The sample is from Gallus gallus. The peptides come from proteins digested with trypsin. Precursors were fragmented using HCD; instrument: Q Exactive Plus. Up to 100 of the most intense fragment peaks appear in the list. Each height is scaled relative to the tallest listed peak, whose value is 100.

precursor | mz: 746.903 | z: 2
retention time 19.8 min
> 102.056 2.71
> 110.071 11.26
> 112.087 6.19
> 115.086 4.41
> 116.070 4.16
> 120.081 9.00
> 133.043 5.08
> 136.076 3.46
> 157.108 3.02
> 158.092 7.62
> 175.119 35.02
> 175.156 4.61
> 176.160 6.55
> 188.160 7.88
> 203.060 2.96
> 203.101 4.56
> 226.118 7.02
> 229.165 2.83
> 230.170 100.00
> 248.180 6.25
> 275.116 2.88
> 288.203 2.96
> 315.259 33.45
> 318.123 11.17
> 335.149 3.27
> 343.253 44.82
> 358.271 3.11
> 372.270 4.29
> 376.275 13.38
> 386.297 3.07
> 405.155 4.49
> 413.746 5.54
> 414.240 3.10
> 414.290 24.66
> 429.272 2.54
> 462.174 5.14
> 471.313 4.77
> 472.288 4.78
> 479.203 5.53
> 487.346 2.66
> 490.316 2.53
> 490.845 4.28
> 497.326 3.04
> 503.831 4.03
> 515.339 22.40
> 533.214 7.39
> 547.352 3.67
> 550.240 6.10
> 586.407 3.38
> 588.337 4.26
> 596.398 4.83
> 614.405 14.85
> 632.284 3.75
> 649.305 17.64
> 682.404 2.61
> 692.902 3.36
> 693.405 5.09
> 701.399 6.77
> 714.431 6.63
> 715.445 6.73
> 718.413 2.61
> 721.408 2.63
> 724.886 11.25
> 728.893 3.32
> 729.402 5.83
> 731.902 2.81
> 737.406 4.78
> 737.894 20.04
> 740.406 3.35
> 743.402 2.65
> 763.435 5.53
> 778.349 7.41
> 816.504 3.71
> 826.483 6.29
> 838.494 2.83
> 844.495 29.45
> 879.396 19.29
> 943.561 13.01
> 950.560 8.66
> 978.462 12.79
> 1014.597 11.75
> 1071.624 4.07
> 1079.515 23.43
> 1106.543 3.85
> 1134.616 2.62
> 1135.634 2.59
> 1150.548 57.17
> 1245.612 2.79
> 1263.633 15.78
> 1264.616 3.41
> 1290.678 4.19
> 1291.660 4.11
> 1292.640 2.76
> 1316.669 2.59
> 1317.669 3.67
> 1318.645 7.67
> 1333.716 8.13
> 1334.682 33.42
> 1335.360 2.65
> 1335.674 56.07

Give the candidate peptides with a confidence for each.
* [TMT6plex]-IATVTEVAGSC[Carbamidomethyl]R, probability 99%

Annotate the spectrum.
cleaved tag 230.17
y11 1150.55
b1 343.25
y1 175.12
a1 315.26
b6 844.50
b2 414.29
y10 1079.52
b3 515.34
prec-H2O^2+ 737.89
y8 879.40
y6 649.31
b4 614.41
b7 943.56
y9 978.46
b8 1014.60
y2-NH3 318.12
y1-NH3 158.09
y7 778.35
y5-NH3 533.21
b6-H2O 826.48
immonium R-NH3 112.09
y5 550.24
y4 479.20
y4-NH3 462.17
immonium C(cam) 133.04
b4-H2O 596.40
y3-NH3 405.16
b9 1071.62
y6-NH3 632.28
a6 816.50
a4 586.41
y2 335.15
a2 386.30
b3-H2O 497.33
y1-H2O 157.11
immonium E 102.06
a3 487.35

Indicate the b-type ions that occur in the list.
b1, b2, b3, b4, b6, b7, b8 and b9.